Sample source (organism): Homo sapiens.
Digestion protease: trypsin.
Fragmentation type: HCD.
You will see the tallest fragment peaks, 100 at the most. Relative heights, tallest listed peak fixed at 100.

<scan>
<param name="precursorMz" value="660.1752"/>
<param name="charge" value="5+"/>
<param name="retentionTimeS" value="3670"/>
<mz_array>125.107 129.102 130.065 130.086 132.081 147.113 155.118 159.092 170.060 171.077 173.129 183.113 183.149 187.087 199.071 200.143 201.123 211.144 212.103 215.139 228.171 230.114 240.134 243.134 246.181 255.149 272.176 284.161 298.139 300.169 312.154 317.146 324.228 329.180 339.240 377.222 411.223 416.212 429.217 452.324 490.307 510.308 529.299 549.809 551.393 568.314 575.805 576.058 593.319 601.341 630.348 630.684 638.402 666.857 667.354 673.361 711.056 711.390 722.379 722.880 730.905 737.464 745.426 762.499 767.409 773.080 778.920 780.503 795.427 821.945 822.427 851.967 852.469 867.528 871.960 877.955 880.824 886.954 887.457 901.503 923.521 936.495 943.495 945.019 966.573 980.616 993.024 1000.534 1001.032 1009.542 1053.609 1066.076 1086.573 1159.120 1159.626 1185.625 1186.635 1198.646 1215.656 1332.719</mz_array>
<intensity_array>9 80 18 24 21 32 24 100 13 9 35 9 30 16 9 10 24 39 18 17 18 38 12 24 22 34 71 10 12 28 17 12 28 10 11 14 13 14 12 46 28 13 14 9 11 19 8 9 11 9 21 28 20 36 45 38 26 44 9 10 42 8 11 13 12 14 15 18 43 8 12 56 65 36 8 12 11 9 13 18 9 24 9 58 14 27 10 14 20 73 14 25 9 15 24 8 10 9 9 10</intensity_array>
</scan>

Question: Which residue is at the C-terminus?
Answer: Lysine, K.

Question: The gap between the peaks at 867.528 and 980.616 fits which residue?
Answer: Delta = 113.088; match: leucine or isoleucine (L/I) (residue mass 113.084).

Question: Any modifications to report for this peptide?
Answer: No modification to report.

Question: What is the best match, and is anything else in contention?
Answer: LSTQVKPLIWIESVIEKFSHSRVEIMVK
Assignment confidence: firm, 99%

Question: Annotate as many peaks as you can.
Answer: 129.102 is y(1)-H2O, 130.086 is y(1)-NH3, 147.113 is y(1), 159.092 is imm(W), 173.129 is a(2), 183.113 is b(2)-H2O, 183.149 is int. PL-CO, 201.123 is b(2), 211.144 is int. PL, 212.103 is int. TQ-H2O, 215.139 is int. IE-CO, 228.171 is y(2)-H2O, 230.114 is int. TQ, 243.134 is int. IE, 246.181 is y(2), 272.176 is int. IW-CO, 284.161 is b(3)-H2O, 300.169 is int. IW, 317.146 is int. STQ, 324.228 is int. PLI, 329.180 is int. TQV, 339.240 is int. KPL, 377.222 is y(3), 416.212 is int. STQV, 452.324 is int. KPLI, 490.307 is y(4), 510.308 is int. PLIW, 529.299 is b(5), 549.809 is y(9)^2, 568.314 is y(14)^3, 593.319 is y(10)^2, 601.341 is y(15)^3, 630.348 is y(16)^3, 630.684 is y(16)^3 13C, 666.857 is y(11)^2, 667.354 is y(11)^2 13C, 673.361 is y(17)^3, 711.056 is y(18)^3, 711.390 is y(18)^3 13C, 730.905 is y(12)^2, 773.080 is y(19)^3, 795.427 is y(13)^2, 851.967 is y(14)^2, 852.469 is y(14)^2 13C, 867.528 is b(8), 880.824 is y(22)^3, 901.503 is y(15)^2, 923.521 is y(23)^3, 936.495 is y(16)-NH3^2, 945.019 is y(16)^2, 980.616 is b(9), 1000.534 is y(17)-H2O^2, 1001.032 is y(17)-NH3^2, 1009.542 is y(17)^2, 1066.076 is y(18)^2, 1159.120 is y(19)^2, 1159.626 is y(19)^2 13C, 1215.656 is y(20)^2, 1332.719 is y(11)

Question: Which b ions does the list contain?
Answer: b2, b5, b8 and b9.

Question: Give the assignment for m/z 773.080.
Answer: It is y(19)^3 at m/z 773.080: the last 19 residues (WIESVIEKFSHSRVEIMVK), charge 3+.

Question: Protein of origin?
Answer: AP-1 complex subunit mu-2 (AP1M2, Q9Y6Q5), residues 269 to 296.